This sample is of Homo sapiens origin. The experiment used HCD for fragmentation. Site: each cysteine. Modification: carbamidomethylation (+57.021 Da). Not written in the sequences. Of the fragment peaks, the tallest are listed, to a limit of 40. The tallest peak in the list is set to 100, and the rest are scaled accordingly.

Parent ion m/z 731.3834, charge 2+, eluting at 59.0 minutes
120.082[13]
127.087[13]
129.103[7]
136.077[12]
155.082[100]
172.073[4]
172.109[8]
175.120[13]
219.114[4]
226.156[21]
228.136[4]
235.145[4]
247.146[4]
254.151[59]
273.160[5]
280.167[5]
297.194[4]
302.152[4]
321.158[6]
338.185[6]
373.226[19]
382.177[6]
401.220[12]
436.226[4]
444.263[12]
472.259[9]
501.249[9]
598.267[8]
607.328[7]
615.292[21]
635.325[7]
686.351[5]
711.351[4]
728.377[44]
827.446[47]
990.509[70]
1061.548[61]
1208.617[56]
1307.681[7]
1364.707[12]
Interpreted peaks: 175.120 (y1 +R) | 338.185 (y2 +Y) | 501.249 (y3 +Y) | 615.292 (y4 +N) | 728.377 (y5 +L) | 827.446 (y6 +V) | 990.509 (y7 +Y) | 1061.548 (y8 +A) | 1208.617 (y9 +F) | 1307.681 (y10 +V) | 1364.707 (y11 +G) | 155.082 (b2 +PG) | 254.151 (b3 +V) | 401.220 (b4 +F) | 472.259 (b5 +A) | 635.325 (b6 +Y) | 321.158 (y2-NH3) | 598.267 (y4-NH3) | 711.351 (y5-NH3) | 127.087 (a2) | 226.156 (a3) | 373.226 (a4) | 444.263 (a5) | 607.328 (a6) | 219.114 (int. FA) | 228.136 (int. LN) | 247.146 (int. VF) | 382.177 (int. FAY) | 120.082 (Imm-F) | 136.077 (Imm-Y)
Shortlist:
  PGVFAYVLNYYR (very strong)
Calculated mass: 1460.7452 Da
Precursor error: +4.8 ppm
Explained intensity: 93%
Stretches of unproven order: none